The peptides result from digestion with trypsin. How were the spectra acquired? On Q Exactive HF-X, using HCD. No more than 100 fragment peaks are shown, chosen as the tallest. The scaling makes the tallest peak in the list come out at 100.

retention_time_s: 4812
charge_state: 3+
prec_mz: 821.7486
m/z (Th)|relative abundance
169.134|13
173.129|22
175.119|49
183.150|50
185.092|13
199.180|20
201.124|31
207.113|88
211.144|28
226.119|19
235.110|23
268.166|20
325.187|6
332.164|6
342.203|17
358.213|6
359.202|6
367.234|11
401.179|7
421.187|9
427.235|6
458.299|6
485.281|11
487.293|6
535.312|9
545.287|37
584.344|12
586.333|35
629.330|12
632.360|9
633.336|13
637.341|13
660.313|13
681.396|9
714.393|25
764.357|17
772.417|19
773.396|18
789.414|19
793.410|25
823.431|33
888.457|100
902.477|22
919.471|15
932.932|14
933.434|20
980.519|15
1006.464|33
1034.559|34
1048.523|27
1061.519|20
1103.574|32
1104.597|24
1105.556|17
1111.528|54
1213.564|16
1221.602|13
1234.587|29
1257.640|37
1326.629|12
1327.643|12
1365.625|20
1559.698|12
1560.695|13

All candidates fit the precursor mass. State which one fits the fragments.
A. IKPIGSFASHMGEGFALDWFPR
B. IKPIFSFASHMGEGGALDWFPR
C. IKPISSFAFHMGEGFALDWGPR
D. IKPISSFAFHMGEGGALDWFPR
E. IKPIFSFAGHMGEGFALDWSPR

E, i.e. IKPIFSFAGHMGEGFALDWSPR. Matched fragment ions of the b and y series: 3 for A, 5 for B, 3 for C, 3 for D and 13 for E.

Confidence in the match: 0.99
Assignments: y20 2+ 1111.528, y1 175.119, y4 545.287, y18 2+ 1006.464, y11 1234.587, y9 1048.523, b17 2+ 902.477, y12 1365.625, y17 2+ iso1 933.434, y6 773.396, y17 2+ 932.932, y14 iso1 1560.695, y5 660.313, y14 1559.698, y3 359.202, PIF internal 358.213